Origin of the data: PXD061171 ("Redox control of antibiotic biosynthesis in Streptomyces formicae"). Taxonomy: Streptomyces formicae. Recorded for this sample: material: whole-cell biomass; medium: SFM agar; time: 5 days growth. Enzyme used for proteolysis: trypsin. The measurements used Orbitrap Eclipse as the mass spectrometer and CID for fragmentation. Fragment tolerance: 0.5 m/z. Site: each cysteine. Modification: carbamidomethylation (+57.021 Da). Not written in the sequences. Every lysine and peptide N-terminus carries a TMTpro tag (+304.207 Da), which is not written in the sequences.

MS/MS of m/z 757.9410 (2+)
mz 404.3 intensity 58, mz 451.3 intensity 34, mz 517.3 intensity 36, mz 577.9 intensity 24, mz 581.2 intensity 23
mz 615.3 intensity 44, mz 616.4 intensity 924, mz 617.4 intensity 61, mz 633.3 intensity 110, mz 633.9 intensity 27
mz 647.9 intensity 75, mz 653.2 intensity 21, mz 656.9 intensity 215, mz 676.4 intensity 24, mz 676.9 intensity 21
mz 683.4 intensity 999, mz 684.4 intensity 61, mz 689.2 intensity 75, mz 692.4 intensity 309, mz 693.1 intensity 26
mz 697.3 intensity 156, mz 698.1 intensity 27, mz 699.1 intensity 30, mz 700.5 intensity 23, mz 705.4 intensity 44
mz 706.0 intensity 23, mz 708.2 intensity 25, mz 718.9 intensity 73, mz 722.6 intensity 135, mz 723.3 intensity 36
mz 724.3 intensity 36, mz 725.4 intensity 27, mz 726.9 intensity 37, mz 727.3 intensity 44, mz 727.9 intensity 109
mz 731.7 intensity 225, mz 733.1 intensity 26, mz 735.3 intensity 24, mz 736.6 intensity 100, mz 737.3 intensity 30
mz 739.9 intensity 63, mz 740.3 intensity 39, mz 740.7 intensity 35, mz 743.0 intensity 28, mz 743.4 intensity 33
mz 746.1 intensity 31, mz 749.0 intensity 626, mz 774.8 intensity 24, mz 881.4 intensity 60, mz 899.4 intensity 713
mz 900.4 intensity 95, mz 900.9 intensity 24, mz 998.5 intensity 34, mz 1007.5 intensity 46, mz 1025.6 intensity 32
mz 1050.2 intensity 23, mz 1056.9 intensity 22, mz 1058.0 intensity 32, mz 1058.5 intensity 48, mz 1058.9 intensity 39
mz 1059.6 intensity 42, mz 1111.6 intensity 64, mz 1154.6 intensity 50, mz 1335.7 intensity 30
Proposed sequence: VIVPPNTEGTAL - 0.99
Calculated monoisotopic mass: 1513.8676 Da; Cleavages seen: 6 of 11; From protein: Putative secreted protein (KY5_0310c, A0A291Q1F6); Observed mass: 1513.867 Da
Matched peaks:
  616.4 b3
  899.4 y9
  749.0 p-H2O^2+
  900.4 y9 M+1
  1111.6 y11
  617.4 b3 M+1
  881.4 y9-H2O
  404.3 b1
  1154.6 b8
  705.4 y7
  517.3 b2
  998.5 y10
  1025.6 b7